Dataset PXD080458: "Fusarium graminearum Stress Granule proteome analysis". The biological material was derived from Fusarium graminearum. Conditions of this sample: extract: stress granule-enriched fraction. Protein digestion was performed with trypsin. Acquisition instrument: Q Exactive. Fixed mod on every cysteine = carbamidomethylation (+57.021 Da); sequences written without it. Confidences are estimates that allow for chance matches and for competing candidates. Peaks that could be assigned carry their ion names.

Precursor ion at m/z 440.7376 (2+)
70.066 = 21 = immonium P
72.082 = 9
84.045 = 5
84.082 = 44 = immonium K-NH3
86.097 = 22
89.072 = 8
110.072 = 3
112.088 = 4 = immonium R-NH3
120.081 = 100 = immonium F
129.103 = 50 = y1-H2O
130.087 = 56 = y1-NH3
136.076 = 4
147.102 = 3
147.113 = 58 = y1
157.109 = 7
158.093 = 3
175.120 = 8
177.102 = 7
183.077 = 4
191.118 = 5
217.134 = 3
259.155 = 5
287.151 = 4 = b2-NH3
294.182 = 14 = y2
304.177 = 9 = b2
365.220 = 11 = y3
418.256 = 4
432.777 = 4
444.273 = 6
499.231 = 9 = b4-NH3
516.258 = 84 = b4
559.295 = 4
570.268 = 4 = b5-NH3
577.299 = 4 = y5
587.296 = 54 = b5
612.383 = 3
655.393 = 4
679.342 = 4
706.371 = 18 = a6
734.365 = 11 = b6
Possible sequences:
* RFPDAFK - 99%
Error: +0.4 ppm; Matched intensity: 82%; Bond coverage: 4 of 6; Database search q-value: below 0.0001; Protein: Uncharacterized protein (FUG_LOCUS35048, A0A2H3FK89); Residues: 212-218; Measured neutral mass: 879.461 Da; Residues the ladder does not order: R1-F2, P3-D4